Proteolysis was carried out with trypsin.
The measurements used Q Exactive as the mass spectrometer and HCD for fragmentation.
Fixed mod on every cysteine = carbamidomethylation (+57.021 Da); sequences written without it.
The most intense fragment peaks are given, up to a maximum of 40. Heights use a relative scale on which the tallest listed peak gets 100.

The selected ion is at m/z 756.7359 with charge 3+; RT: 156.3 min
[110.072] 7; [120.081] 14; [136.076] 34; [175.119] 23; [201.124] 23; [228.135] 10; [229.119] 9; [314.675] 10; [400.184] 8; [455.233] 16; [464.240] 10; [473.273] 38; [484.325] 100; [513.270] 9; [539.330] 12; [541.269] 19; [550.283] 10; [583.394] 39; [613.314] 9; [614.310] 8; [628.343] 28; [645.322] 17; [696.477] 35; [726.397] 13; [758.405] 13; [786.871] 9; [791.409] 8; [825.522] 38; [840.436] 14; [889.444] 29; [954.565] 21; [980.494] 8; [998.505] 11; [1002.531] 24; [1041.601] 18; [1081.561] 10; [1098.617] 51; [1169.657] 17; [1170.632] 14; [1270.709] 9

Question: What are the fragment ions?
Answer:
175.119 y1 +R
484.325 y4 +PLV
583.394 y5 +V
696.477 y6 +L
825.522 y7 +E
954.565 y8 +E
1041.601 y9 +S
1098.617 y10 +G
1169.657 y11 +A
1270.709 y12 +T
613.314 b6
726.397 b7 +L
840.436 b8 +N
464.240 b9^2 +S
998.505 b10 +A
550.283 b11^2 +T
614.310 b13^2 +AG
786.871 b16^2 +SEE
455.233 b9-H2O^2
980.494 b10-H2O
1081.561 b11-H2O
541.269 b11-H2O^2
228.135 internal LN
110.072 imm(H)
120.081 imm(F)

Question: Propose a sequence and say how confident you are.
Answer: IGHGTFLNSATAGSEELVPLVR (prob. 0.99)

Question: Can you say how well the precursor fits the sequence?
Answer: The mass error is -2.3 ppm, as the calculated m/z is 756.7376.